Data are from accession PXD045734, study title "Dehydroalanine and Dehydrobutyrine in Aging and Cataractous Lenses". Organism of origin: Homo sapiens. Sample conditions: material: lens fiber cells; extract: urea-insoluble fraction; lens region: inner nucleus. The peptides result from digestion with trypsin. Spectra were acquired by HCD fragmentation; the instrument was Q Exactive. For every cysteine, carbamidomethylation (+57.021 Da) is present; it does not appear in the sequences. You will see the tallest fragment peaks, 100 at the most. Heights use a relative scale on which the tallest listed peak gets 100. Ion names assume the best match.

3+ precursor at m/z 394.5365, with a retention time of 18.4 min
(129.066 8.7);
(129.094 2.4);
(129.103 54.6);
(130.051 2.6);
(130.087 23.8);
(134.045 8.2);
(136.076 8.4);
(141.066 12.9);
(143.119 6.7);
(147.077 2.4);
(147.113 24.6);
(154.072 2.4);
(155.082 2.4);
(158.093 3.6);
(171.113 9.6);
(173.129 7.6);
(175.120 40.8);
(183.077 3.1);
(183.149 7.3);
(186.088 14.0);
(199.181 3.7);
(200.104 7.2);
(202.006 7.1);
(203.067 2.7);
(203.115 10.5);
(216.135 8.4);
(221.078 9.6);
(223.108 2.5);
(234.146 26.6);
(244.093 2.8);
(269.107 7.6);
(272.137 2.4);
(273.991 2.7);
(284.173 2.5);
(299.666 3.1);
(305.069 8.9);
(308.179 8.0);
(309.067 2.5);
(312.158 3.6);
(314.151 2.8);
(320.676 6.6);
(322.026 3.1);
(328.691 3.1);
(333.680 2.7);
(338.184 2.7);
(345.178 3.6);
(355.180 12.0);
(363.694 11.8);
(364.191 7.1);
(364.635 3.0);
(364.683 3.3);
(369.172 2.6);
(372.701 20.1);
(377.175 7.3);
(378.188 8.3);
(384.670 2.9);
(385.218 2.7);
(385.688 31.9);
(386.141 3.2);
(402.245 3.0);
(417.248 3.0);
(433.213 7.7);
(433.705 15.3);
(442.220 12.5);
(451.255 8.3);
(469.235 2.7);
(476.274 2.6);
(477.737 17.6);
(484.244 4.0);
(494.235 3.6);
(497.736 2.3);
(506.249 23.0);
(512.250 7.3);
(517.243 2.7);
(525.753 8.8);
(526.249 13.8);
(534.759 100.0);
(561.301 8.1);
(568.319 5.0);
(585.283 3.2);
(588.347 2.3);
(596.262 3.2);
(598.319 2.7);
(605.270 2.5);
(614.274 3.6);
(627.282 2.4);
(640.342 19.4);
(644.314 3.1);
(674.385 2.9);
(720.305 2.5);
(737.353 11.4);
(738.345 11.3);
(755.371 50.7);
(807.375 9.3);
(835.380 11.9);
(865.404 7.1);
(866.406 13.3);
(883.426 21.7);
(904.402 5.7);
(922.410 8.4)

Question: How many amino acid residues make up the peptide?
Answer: Residue count: 11.

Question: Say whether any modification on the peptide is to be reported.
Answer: Yes, namely deamidation on N6.

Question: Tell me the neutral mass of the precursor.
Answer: 1180.588 Da, which is the difference m/z − 1.00728 multiplied by 3.

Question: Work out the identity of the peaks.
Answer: 534.759 (y10++) | 129.103 (y1-H2O) | 755.371 (y6) | 234.146 (y2) | 147.113 (y1) | 130.087 (y1-NH3) | 506.249 (y9++) | 883.426 (y7) | 640.342 (y5) | 477.737 (y8++) | 433.705 (y7-NH3++) | 186.088 (internal GGA) | 526.249 (y10-NH3++) | 866.406 (y7-NH3) | 442.220 (y7++) | 737.353 (y6-H2O) | 738.345 (y6-NH3) | 171.113 (b2) | 525.753 (y10-H2O++) | 129.066 (internal GA) | 136.076 (Y immonium) | 216.135 (y2-H2O) | 378.188 (y6++) | 433.213 (y7-H2O++) | 200.104 (internal AQ) | 143.119 (a2) | 320.676 (y5++) | 484.244 (y4) | 494.235 (internal RSYS) | 244.093 (internal QN[Deamidated]) | 272.137 (internal N[Deamidated]R) | 497.736 (y9-NH3++)

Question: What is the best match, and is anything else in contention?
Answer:
* IGGAQN[Deamidated]RSYSK - very strong, 99%

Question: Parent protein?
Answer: Macrophage migration inhibitory factor (MIF, P14174), residues 68 to 78.

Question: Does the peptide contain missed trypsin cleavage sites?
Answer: Total missed: 1 (after R7).

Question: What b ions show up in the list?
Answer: b2.